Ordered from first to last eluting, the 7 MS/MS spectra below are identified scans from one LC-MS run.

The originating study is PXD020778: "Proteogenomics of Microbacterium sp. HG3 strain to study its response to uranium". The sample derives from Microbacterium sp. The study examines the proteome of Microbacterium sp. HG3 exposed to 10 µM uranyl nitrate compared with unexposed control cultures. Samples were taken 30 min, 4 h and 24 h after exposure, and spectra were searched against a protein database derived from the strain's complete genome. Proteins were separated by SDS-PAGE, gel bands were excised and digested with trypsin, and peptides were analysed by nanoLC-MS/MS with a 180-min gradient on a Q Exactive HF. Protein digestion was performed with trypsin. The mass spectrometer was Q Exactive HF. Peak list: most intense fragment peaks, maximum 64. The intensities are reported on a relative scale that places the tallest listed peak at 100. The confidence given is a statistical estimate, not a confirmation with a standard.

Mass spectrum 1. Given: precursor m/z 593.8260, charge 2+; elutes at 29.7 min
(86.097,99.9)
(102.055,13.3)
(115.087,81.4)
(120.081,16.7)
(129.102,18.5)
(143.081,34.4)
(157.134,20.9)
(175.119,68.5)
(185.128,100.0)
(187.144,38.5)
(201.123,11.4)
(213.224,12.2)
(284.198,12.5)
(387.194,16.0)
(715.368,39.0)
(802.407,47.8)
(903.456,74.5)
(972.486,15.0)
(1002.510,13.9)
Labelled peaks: {"immonium L/I": 86.097, "a2": 157.134, "y1": 175.119, "b2": 185.128, "int. VT": 201.123, "b3": 284.198, "y3": 387.194, "y7": 715.368, "y8": 802.407, "y9": 903.456, "y10": 1002.510}
Suggested sequence: IAVTSGGTIPDR
Certainty: 99%
PTMs: none
Elemental formula: C50H87N15O18
Calculated mass: 1185.6354 Da
Precursor error: +1.8 ppm
Cleavages seen: 6 of 11

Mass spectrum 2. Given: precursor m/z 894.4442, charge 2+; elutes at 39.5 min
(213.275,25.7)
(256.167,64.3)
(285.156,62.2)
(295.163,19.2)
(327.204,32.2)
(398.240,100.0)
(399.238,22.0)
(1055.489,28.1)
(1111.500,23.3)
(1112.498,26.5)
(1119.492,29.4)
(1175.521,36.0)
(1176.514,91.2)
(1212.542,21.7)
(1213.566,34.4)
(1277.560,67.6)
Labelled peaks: {"b3": 256.167, "b4": 327.204, "b5": 398.240, "y9": 1119.492, "y10": 1176.514, "y11-CH4SO": 1213.566, "y11": 1277.560}
Suggested sequence: AAIAALTGPQDEAEKM(+15.99)R
Certainty: 90%
PTMs: oxidation on M16
Elemental formula: C74H126N22O27S
Calculated mass: 1786.8883 Da
Precursor error: -8.1 ppm
Cleavages seen: 6 of 16

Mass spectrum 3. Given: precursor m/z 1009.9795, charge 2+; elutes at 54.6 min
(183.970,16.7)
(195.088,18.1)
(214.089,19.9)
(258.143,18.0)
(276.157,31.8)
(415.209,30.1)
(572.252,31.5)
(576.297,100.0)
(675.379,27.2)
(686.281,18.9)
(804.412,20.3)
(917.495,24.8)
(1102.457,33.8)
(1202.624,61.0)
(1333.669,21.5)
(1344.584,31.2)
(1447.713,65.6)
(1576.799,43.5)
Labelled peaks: {"int. GH": 195.088, "y2-H2O": 258.143, "y2": 276.157, "b5": 572.252, "y6": 576.297, "y7": 675.379, "b6": 686.281, "y8": 804.412, "y9": 917.495, "b10": 1102.457, "y12": 1202.624, "y13": 1333.669, "b12": 1344.584, "y14": 1447.713}
Suggested sequence: TFGHENMGEVIEVGSGVEK
Certainty: 90%
PTMs: none
Elemental formula: C86H135N23O31S
Calculated mass: 2017.9415 Da
Precursor error: +1.5 ppm
Cleavages seen: 8 of 18

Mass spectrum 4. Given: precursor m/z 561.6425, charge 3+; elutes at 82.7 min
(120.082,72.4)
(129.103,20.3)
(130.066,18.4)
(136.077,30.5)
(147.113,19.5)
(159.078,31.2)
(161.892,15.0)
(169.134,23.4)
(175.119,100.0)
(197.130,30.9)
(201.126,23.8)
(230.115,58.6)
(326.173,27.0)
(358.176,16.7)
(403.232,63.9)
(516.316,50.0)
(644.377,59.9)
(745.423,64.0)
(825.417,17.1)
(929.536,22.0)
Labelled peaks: {"b2": 159.078, "int. PV-CO": 169.134, "y1": 175.119, "int. PV": 197.130, "b3": 230.115, "int. PVE": 326.173, "b4": 358.176, "y3": 403.232, "y4": 516.316, "y5": 644.377, "y6": 745.423, "b9": 825.417, "y8": 929.536}
Suggested sequence: TGAQPVEAALTQIVER
Certainty: 99%
PTMs: none
Elemental formula: C72H123N21O25
Calculated mass: 1681.8999 Da
Precursor error: +3.4 ppm
Cleavages seen: 10 of 15

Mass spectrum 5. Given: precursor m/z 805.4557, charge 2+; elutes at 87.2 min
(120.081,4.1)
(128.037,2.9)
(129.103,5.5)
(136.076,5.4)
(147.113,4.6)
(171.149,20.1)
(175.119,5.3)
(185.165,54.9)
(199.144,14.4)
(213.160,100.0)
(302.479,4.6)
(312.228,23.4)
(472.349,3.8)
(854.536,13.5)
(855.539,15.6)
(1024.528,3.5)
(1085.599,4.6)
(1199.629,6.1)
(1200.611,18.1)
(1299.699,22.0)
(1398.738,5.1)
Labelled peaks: {"y1-H2O": 129.103, "y1": 147.113, "int. VV-CO": 171.149, "a2": 185.165, "int. VV": 199.144, "b2": 213.160, "b3": 312.228, "y4": 472.349, "y8": 854.536, "y11": 1199.629}
Suggested sequence: VLVVDDDPDVALLVK
Certainty: 90%
PTMs: none
Elemental formula: C73H124N16O24
Calculated mass: 1608.8974 Da
Precursor error: -0.4 ppm
Cleavages seen: 6 of 14

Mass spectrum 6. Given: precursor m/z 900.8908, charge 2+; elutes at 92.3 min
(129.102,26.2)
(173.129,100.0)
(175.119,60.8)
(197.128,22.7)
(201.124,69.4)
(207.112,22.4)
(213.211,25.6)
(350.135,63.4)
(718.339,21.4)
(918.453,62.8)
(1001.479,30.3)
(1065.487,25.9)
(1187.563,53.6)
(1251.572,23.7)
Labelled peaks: {"int. TV-CO": 173.129, "y1": 175.119, "int. TV": 201.124, "a2": 207.112, "b3": 350.135, "y6": 718.339, "y8": 918.453, "y9": 1065.487, "y10-CH4SO": 1187.563, "y10": 1251.572}
Suggested sequence: SFDAEWM(+15.99)TVEEAVDR
Certainty: 90%
PTMs: oxidation on M7
Elemental formula: C77H113N19O29S
Calculated mass: 1799.7672 Da
Precursor error: -0.1 ppm
Cleavages seen: 6 of 14

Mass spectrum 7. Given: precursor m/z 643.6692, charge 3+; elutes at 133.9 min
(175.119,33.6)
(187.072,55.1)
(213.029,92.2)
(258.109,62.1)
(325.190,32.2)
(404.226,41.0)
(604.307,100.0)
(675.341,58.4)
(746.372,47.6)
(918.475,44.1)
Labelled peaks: {"y1": 175.119, "b2": 187.072, "b3": 258.109, "y4": 404.226, "y6": 604.307, "y7": 675.341, "y8": 746.372, "y10": 918.475}
Suggested sequence: ADALALIDEVTAAAAEAASR
Certainty: 90%
PTMs: none
Elemental formula: C81H137N23O31
Calculated mass: 1927.9851 Da
Precursor error: +0.4 ppm
Cleavages seen: 8 of 19